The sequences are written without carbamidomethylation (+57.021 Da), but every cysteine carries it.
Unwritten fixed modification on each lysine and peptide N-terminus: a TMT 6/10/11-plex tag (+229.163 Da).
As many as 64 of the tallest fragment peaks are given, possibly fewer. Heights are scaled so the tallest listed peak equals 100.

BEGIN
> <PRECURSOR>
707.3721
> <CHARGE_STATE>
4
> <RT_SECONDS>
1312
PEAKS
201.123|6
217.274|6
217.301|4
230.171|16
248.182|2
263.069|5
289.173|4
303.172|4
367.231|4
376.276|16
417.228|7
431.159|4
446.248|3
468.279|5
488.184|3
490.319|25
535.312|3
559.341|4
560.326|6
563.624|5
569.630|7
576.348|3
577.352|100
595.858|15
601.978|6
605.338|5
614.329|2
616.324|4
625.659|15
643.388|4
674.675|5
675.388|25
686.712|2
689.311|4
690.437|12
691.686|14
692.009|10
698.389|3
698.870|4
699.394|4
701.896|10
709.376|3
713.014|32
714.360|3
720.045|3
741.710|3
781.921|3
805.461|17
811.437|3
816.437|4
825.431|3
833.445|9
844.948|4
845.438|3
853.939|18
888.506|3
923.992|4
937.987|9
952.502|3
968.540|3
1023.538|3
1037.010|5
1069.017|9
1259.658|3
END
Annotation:
- 376.276: y1 +K
- 490.319: y2 +N
- 577.352: y3 +S
- 690.437: y4 +I
- 805.461: y5 +D
- 952.502: y6 +M(+15.99)
- 1023.538: y7 +A
- 367.231: b1 +H
- 468.279: b2 +T
- 605.338: b3 +H
- 303.172: b3²⁺
- 833.445: b5 +ID
- 417.228: b5²⁺
- 595.858: b6²⁺ +K
- 701.896: b8²⁺ +PD
- 781.921: b9²⁺ +C
- 825.431: b10²⁺ +S
- 853.939: b11²⁺ +G
- 569.630: b11³⁺
- 601.978: b12³⁺ +P
- 937.987: b13²⁺ +A
- 625.659: b13³⁺
- 674.675: b14³⁺ +M(+15.99)
- 1069.017: b15²⁺ +D
- 713.014: b15³⁺
- 559.341: y3-H2O
- 560.326: y3-NH3
- 888.506: y6-CH4SO
- 201.123: int IS
- 263.069: int M(+15.99)D
- 431.159: int PAM(+15.99)D
- 230.171: cleaved tag
Possible sequences:
  HTHIDKPDCSGPAM(+15.99)DISNK (confident)
Modifications: oxidation on M14
Formula: C111[13C]12H199N30[15N]3O38S2
Explained intensity: 72%
Bond coverage: 16 of 18
Protein: Transmembrane 9 superfamily member 2 (Tm9sf2, Q66HG5)
Residues: 242-260
Organism: Rattus norvegicus
Order not fixed by the main ion series: I4-D5, P7-D8

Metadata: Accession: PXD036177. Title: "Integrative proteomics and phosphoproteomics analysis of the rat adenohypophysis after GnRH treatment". Species sampled: Rattus norvegicus. Conditions of this sample: material: adenohypophysis; multiplexed conditions: negative control and GnRH (gonadorelin) treated. Peptides were produced with trypsin as the protease. Spectra were recorded on Q Exactive HF using HCD fragmentation.